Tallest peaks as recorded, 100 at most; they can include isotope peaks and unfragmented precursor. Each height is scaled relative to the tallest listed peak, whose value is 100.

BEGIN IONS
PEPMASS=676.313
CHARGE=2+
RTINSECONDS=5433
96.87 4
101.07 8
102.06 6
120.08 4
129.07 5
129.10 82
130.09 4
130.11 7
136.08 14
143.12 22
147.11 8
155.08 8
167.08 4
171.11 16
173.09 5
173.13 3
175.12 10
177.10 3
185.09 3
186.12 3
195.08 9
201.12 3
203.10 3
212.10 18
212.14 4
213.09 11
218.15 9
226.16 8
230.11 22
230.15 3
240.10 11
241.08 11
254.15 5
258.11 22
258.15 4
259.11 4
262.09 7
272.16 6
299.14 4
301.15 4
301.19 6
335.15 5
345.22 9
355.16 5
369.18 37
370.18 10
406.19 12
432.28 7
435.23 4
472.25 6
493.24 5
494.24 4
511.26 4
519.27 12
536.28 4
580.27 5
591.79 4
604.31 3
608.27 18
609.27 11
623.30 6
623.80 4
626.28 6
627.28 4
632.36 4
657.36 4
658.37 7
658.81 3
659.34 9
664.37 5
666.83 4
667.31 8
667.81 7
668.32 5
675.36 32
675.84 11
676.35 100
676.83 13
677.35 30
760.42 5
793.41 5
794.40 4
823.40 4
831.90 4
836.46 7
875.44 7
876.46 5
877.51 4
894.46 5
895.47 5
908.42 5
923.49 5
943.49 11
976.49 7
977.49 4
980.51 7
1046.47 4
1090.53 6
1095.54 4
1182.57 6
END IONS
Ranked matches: {"M[+15.9949]NNTDQILAC[+57.0215]R": "90%"}
Modified residues: oxidation on M1 and carbamidomethylation on C10
Intensity explained: 11%
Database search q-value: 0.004
Specificity: one end was not made by the enzyme
Residues the ladder does not order: M1-N2
Fragment annotation: y1 (175.12) | y2 (335.15) | y3 (406.19) | y4 (519.27) | y5 (632.36) | y6 (760.42) | y7 (875.44) | y8 (976.49) | y9 (1090.53) | b2 (262.09) | precursor-H2O 2+ (667.31) | imm Q (101.07) | precursor-H2O 2+ isotope (667.81) | precursor-H2O 2+ 2nd isotope (668.32) | y8 isotope (977.49)

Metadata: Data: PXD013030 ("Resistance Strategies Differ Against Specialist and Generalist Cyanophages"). Recorded for this sample: organism: Synechococcus; treatment: cyanophage infection. Protease used: trypsin. Instrument = Q Exactive; fragmentation = HCD.